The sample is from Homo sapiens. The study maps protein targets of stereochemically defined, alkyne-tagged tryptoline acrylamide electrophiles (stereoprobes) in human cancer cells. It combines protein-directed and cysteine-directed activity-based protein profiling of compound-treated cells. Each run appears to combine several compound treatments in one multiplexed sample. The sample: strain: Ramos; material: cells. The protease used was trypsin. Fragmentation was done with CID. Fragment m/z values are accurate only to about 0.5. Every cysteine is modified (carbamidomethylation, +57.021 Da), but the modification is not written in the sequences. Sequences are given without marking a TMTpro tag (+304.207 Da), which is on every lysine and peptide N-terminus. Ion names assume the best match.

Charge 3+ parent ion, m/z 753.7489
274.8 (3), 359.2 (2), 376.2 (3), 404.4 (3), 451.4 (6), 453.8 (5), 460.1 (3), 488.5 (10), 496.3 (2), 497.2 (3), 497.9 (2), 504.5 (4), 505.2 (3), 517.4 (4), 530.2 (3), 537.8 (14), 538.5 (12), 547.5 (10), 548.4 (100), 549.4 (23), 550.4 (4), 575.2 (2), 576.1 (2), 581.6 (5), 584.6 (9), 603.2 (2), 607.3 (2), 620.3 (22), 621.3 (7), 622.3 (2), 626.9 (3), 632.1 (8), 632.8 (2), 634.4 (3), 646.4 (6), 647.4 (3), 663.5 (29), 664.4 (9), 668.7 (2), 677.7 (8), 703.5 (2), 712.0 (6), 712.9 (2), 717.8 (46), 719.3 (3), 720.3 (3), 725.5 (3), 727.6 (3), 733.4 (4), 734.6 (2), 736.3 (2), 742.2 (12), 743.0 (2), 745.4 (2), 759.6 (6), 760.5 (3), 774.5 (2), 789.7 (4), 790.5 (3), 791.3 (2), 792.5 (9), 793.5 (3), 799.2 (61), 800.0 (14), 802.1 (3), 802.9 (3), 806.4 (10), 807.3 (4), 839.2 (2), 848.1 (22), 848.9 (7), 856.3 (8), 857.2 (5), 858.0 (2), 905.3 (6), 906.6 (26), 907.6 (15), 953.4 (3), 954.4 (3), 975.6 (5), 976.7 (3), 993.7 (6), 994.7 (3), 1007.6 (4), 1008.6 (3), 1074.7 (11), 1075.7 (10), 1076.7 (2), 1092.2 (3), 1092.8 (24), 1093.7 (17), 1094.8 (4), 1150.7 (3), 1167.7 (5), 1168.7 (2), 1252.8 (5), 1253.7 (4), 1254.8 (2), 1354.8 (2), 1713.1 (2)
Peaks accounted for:
y1 451.4
y2 548.4
y2^2+ 274.8
y3 663.5
y4 792.5
y6 1007.6
y6^2+ 504.5
y7 1167.7
y7^2+ 584.6
b1 404.4
b2 517.4
b4 759.6
b6 993.7
b7 1092.8
b8 1252.8
b8^2+ 626.9
b11^2+ 799.2
b12^2+ 856.3
y10-H2O^2+ 742.2
b6-H2O 975.6
b7-H2O 1074.7
b7-H2O^2+ 537.8
b10-H2O^2+ 725.5
b5 or y5 906.6
y2 isotope 549.4
y3 isotope 664.4
b4 isotope 760.5
y4 isotope 793.5
b6-H2O isotope 976.7
b6 isotope 994.7
y6 isotope 1008.6
b7 isotope 1093.7
y7 isotope 1168.7
b8 isotope 1253.7
Possible identities:
1. VIELFSVCTNEDPK: 0.99
Modified residues: only the fixed ones
Theoretical neutral mass: 2258.2114 Da
Error: +6.0 ppm
Intensity explained: 55%
Bond coverage: 10 of 13
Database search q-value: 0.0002
Protein: Lymphokine-activated killer T-cell-originated protein kinase (PBK, Q96KB5)
Position in protein: 293-306
Precursor neutral mass: 2258.225 Da